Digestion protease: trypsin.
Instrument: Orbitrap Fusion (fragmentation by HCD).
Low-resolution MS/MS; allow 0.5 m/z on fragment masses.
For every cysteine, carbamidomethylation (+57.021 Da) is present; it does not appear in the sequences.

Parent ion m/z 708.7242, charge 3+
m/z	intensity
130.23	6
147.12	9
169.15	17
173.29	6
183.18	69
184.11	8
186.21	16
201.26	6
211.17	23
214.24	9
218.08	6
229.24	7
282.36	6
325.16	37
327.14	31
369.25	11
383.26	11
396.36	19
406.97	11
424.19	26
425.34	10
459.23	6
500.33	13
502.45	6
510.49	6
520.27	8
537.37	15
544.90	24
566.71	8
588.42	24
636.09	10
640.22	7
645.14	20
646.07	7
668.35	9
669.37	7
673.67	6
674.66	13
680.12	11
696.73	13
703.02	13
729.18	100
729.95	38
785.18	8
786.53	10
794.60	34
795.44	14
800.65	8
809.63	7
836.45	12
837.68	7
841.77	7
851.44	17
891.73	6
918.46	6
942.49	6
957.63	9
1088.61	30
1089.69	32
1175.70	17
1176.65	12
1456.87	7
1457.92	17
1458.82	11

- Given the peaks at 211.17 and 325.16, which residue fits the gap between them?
  gap=113.99; residue=asparagine (N); residue mass=114.04

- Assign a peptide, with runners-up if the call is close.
  PINVLMPALSPTMEKGNLAK
Confidence: near certain, 99%

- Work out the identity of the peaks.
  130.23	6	y1-NH3
147.12	9	y1
169.15	17	?
173.29	6	?
183.18	69	a2
184.11	8	?
186.21	16	?
201.26	6	y2-NH3
211.17	23	b2
214.24	9	?
218.08	6	y2
229.24	7	?
282.36	6	?
325.16	37	b3
327.14	31	?
369.25	11	?
383.26	11	b7(2+)
396.36	19	a4
406.97	11	?
424.19	26	b4
425.34	10	b4 isotope
459.23	6	?
500.33	13	?
502.45	6	y5
510.49	6	?
520.27	8	b5-NH3
537.37	15	b5
544.90	24	y10(2+)
566.71	8	?
588.42	24	y11(2+)
636.09	10	y12-H2O(2+)
640.22	7	?
645.14	20	y12(2+)
646.07	7	?
668.35	9	b6
669.37	7	?
673.67	6	?
674.66	13	b13-H2O(2+)
680.12	11	?
696.73	13	?
703.02	13	precursor-H2O(3+)
729.18	100	y14(2+)
729.95	38	?
785.18	8	?
786.53	10	?
794.60	34	y15(2+)
795.44	14	?
800.65	8	?
809.63	7	?
836.45	12	b8
837.68	7	?
841.77	7	?
851.44	17	y16(2+)
891.73	6	y17-H2O(2+)
918.46	6	?
942.49	6	?
957.63	9	y18(2+)
1088.61	30	y10
1089.69	32	?
1175.70	17	y11
1176.65	12	y11 isotope
1456.87	7	y14
1457.92	17	?
1458.82	11	?